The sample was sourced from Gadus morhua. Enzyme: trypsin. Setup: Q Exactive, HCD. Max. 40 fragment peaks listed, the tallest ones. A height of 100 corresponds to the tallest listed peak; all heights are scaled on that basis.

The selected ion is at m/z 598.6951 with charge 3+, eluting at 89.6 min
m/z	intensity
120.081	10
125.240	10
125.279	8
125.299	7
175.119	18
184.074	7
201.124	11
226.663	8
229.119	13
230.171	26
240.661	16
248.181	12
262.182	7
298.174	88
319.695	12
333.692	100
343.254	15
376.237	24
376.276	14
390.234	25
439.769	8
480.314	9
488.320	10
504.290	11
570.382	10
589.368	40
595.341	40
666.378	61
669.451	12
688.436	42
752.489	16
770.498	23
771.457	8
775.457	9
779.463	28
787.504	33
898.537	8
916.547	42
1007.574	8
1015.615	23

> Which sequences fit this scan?
[TMT6plex]-LHDAIVEVVTSLLR
Match confidence: 0.99

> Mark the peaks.
175.12: y1
488.32: y4
589.37: y5
688.44: y6
787.50: y7
916.55: y8
1015.62: y9
343.25: b1
480.31: b2
240.66: b2²⁺
595.34: b3
298.17: b3²⁺
666.38: b4
333.69: b4²⁺
779.46: b5
390.23: b5²⁺
439.77: b6²⁺
1007.57: b7
504.29: b7²⁺
898.54: y8-H2O
201.12: int(VT)
229.12: int(VE)
230.17: whole tag

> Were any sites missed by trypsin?
Zero.

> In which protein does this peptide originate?
Dynamin-1-like protein (A0A8C5BU14), residues 458 to 471; the same sequence is also encoded elsewhere (other genes: 12).

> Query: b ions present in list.
b1, b2, b3, b4, b5, b6 and b7.